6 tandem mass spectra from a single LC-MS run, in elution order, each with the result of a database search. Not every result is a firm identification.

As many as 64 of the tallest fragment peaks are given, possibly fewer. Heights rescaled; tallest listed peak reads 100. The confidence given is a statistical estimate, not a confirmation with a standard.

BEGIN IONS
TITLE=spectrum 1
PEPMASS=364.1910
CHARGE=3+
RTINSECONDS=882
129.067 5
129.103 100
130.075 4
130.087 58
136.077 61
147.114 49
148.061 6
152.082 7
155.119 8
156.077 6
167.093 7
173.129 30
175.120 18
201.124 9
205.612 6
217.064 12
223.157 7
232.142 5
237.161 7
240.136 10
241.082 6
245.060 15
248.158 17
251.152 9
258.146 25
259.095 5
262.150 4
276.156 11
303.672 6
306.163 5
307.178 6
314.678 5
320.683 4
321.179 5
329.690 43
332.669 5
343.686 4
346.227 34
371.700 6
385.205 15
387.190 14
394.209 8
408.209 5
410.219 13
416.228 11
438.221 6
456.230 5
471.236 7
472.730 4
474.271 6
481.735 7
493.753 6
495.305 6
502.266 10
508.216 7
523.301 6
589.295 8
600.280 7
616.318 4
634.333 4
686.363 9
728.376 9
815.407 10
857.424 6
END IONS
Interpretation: SKH(cam)LYEEK
Estimated probability: 0.60
Other candidates: SK(cam)HLYEEK, probability 0.10; something unlisted, probability 0.30
The fragments leave the site open.
Neutral mass: 1089.551 Da
Marked peaks for the first candidate: y1-H2O at 129.103, y1-NH3 at 130.087, Imm-Y at 136.077, y1 at 147.114, b3²⁺ at 205.612, y2-H2O at 258.146, b4²⁺ at 262.150, y2 at 276.156, b5²⁺ at 343.686, y3-H2O at 387.190, b6²⁺ at 408.209, b3 at 410.219, y6²⁺ at 438.221, internal H(cam)LY at 471.236, b7²⁺ at 472.730, y7-NH3²⁺ at 493.753, a4 at 495.305, y7²⁺ at 502.266, b4 at 523.301, internal H(cam)LYE at 600.280, b5 at 686.363, b6 at 815.407, y6-H2O at 857.424

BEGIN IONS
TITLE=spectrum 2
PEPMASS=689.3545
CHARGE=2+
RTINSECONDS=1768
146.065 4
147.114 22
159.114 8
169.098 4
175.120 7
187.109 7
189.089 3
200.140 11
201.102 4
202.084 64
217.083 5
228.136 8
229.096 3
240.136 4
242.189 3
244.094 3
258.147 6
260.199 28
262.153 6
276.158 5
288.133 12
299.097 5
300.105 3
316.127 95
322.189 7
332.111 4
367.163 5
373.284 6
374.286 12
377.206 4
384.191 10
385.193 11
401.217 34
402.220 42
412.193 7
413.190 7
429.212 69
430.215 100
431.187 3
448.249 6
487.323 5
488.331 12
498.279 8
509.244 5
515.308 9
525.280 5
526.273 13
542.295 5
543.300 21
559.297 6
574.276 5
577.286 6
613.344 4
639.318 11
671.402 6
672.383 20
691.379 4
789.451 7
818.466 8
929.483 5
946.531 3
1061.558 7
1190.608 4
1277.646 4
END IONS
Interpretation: VSEDQKLEATEK picked at isotope +1
Estimated probability: 0.99
Other candidates: none
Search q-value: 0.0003
Protein's organism: Bombyx mori
Neutral mass: 1376.694 Da (M+1 peak)
Marked peaks: y1 at 147.114, a2 at 159.114, b2-H2O at 169.098, b2 at 187.109, y2-H2O at 258.147, y2 at 276.158, y3 at 377.206, b4 at 431.187, y4 at 448.249, y5 at 577.286, y11²⁺ at 639.318, y7 at 818.466, y8 at 946.531, y9 at 1061.558, y10 at 1190.608, y11 at 1277.646

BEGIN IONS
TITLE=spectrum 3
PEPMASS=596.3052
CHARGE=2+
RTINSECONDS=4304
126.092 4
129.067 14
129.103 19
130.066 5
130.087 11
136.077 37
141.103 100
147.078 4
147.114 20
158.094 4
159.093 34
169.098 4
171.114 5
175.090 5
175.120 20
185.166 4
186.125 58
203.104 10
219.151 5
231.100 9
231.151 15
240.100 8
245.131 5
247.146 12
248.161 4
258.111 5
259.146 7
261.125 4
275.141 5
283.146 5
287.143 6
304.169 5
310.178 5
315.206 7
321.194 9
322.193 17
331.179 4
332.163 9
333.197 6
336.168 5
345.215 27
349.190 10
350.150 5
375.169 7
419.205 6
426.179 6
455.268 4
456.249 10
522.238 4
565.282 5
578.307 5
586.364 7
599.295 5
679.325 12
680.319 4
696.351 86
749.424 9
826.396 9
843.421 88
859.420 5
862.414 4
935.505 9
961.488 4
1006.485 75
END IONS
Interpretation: K(cam)YFPYNFR
Estimated probability: 0.60
Other candidates: (cam)-KYFPYNFR, probability 0.30
The fragments leave the site open.
Neutral mass: 1190.596 Da
Marked peaks for the first candidate: Imm-Y at 136.077, y1-NH3 at 158.094, y1 at 175.120, internal FP at 245.131, internal PY at 261.125, a2 at 321.194, y2 at 322.193, b2-H2O at 331.179, b2-NH3 at 332.163, b2 at 349.190, internal PYN at 375.169, y3-NH3 at 419.205, internal FPYN at 522.238, y4 at 599.295, y5-NH3 at 679.325, y5 at 696.351, y6-NH3 at 826.396, y6 at 843.421, y7 at 1006.485

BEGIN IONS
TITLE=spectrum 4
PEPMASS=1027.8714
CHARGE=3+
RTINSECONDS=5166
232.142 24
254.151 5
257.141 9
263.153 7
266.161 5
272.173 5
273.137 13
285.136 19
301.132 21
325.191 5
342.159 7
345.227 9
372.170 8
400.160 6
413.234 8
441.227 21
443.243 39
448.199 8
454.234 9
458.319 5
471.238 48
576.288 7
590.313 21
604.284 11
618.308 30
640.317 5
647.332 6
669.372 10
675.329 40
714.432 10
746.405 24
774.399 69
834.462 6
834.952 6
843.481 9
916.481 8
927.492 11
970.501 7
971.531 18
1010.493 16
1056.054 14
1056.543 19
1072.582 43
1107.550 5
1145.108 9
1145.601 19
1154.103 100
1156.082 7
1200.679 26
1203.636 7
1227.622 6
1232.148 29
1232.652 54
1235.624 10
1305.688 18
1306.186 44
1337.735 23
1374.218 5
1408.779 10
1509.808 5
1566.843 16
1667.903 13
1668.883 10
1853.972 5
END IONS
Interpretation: VAYHFGVPVGAEWTGTAHKTQEQQLIGR picked at isotope +1
Estimated probability: 0.99
Other candidates: none
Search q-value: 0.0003
Neutral mass: 3080.592 Da (M+1 peak)
Marked peaks: y2 at 232.142, internal GVP at 254.151, internal HF-CO at 257.141, internal HK at 266.161, internal YH-CO at 273.137, internal HF at 285.136, internal YH at 301.132, internal PVGA at 325.191, internal HFG at 342.159, y3 at 345.227, internal AYH at 372.170, y7-H2O²⁺ at 413.234, internal HFGV at 441.227, a4 at 443.243, internal YHF at 448.199, internal PVGAE at 454.234, b4 at 471.238, a5 at 590.313, b5 at 618.308, internal PVGAEW at 640.317, a6 at 647.332, y11²⁺ at 669.372, b6 at 675.329, y6 at 714.432, y13-H2O²⁺ at 746.405, b7 at 774.399, y7 at 843.481, y25³⁺ at 916.481, y16²⁺ at 927.492, y8 at 971.531, y9 at 1072.582, y21-H2O²⁺ at 1145.108, y21-NH3²⁺ at 1145.601, y21²⁺ at 1154.103, y10 at 1200.679, y22²⁺ at 1203.636, b12 at 1227.622, y23²⁺ at 1232.148, y23²⁺ iso1 at 1232.652, y24²⁺ at 1305.688, y24²⁺ iso1 at 1306.186, y11 at 1337.735, y25²⁺ at 1374.218, y12 at 1408.779, y14 at 1566.843, y15 at 1667.903, y16 at 1853.972

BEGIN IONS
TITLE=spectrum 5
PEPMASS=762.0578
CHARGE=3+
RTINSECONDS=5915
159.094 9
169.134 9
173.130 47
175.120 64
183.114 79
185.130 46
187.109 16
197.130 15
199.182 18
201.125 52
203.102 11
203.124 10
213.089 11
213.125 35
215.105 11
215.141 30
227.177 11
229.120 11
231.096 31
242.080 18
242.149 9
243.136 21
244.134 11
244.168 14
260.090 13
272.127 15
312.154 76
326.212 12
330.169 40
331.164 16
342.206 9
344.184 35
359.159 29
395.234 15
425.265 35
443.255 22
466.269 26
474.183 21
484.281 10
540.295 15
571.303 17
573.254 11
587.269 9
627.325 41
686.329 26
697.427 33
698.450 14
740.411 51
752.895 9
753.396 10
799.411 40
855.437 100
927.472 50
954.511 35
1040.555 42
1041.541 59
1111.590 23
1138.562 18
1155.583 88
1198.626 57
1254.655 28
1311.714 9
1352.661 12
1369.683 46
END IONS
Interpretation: VTELLDSGVDVNSVDLSDLHR picked at isotope +1
Estimated probability: 0.99
Other candidates: none
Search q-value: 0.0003
Neutral mass: 2283.152 Da (M+1 peak)
Marked peaks: a2 at 173.130, y1 at 175.120, b2-H2O at 183.114, internal SV at 187.109, internal LL-CO at 199.182, b2 at 201.125, internal VD at 215.105, internal EL-CO at 215.141, internal LL at 227.177, internal LD at 229.120, internal DSG-H2O at 242.080, internal EL at 243.136, internal SGV at 244.134, internal DSG at 260.090, internal GVD at 272.127, b3 at 330.169, internal LLD at 342.206, internal TEL at 344.184, internal DSGV at 359.159, y3 at 425.265, b4 at 443.255, y4 at 540.295, y5 at 627.325, y6 at 740.411, y7 at 855.437, y8 at 954.511, y9 at 1041.541, y10-NH3 at 1138.562, y10 at 1155.583, y11 at 1254.655, y12-NH3 at 1352.661, y12 at 1369.683

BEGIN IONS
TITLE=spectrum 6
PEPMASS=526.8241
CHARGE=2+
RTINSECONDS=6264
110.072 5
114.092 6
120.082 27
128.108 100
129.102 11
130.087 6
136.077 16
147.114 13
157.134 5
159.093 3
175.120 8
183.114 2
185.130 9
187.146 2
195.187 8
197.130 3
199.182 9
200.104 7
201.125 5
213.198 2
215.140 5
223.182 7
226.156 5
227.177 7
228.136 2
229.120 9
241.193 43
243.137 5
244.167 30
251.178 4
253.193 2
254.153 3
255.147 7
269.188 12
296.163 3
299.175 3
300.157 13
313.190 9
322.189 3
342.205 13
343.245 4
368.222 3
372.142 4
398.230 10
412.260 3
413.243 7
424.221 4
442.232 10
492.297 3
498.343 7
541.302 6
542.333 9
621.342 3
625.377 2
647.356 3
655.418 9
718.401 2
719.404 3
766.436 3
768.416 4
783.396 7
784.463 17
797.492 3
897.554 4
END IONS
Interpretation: (ac)-LLEIAQVPK
Estimated probability: 0.85
Other candidates: something unlisted, probability 0.15
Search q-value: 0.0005
Neutral mass: 1051.634 Da
Marked peaks: a1 at 128.108, y1-H2O at 129.102, y1-NH3 at 130.087, y1 at 147.114, internal IA-CO at 157.134, internal IA at 185.130, internal VP at 197.130, internal AQ at 200.104, internal LE-CO at 215.140, y2-H2O at 226.156, internal QV at 228.136, a2 at 241.193, internal LE at 243.137, y2 at 244.167, b2-H2O at 251.178, b2 at 269.188, internal AQV at 299.175, internal IAQ at 313.190, b3 at 398.230, internal IAQV at 412.260, internal EIAQ at 442.232, y5 at 542.333, y6 at 655.418, y7 at 784.463, y8 at 897.554

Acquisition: The sample was prepared from Bombyx mori. Experimental condition: material: whole animal; time: egg, freshly laid (white); stage: egg. The digestion used trypsin. Spectra were acquired by HCD fragmentation; the instrument was Orbitrap Exploris 480.